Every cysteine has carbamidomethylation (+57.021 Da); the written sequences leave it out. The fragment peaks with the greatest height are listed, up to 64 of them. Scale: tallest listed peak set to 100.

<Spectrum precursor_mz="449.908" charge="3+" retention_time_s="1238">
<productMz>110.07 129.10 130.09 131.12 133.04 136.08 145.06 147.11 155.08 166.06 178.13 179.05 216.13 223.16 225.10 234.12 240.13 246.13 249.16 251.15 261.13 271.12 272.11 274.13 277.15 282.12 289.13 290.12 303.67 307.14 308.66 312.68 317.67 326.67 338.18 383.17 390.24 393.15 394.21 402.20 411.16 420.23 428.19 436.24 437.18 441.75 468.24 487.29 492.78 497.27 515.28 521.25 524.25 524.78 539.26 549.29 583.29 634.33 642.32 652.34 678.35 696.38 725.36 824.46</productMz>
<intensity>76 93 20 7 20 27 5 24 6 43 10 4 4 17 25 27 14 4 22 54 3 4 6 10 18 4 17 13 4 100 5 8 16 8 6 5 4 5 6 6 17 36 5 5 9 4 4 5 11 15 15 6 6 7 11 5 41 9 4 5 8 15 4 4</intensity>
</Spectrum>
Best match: IHSGEKLYLCK (99%)
PTMs: only the fixed ones
Explained intensity: 72%
Bonds covered: 8 of 10
Stretches of unproven order: I1-H2, G4-E5
Peaks accounted for: 147.11 y1+, 307.14 y2+, 420.23 y3+, 583.29 y4+, 696.38 y5+, 824.46 y6+, 549.29 y9++, 251.15 b2+, 338.18 b3+, 524.25 b5+, 652.34 b6+, 326.67 b6++, 129.10 y1-H2O+, 130.09 y1-NH3+, 289.13 y2-H2O+, 290.12 y2-NH3+, 634.33 b6-H2O+, 317.67 b6-H2O++, 223.16 a2+, 145.06 int SG, 225.10 int HS, 249.16 int LY-CO, 277.15 int LY, 282.12 int HSG, 390.24 int LYL, 402.20 int SGEK, 411.16 int HSGE, 437.18 int YLC, 110.07 immonium H, 133.04 immonium C(cam), 136.08 immonium Y

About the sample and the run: Conditions of this sample: run type: standard. Which fragmentation method? HCD. The peptides are synthetic standards.